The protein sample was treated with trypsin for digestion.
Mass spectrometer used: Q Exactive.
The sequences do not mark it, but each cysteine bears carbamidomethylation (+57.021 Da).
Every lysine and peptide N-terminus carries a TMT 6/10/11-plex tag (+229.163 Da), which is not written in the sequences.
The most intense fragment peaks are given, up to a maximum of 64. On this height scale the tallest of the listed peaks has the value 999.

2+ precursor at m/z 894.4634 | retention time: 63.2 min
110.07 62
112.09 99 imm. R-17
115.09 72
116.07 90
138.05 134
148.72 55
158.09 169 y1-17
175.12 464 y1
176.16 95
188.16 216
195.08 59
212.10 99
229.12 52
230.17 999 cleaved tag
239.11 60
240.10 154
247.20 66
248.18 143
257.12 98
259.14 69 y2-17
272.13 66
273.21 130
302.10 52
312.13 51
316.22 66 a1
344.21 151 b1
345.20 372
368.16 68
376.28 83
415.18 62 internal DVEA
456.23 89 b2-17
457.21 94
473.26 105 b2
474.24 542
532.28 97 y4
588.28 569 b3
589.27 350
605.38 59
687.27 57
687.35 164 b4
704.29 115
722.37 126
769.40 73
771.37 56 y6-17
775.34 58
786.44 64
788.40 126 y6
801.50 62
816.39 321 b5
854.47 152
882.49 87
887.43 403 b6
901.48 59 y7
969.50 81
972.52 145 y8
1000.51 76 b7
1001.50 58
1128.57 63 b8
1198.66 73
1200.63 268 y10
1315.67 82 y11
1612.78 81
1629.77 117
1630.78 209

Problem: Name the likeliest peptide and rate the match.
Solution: NEDVEALQQQQTR
Probability correct: 90%

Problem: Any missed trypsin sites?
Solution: Count: 0.

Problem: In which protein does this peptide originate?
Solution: RILP-like protein 1 (RILPL1, Q5EBL4), residues 188 to 200.

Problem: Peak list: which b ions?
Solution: b1, b2, b3, b4, b5, b6, b7 and b8.

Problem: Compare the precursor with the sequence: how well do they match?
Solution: The calculated value is m/z 894.4579, and the resulting error is +6.2 ppm.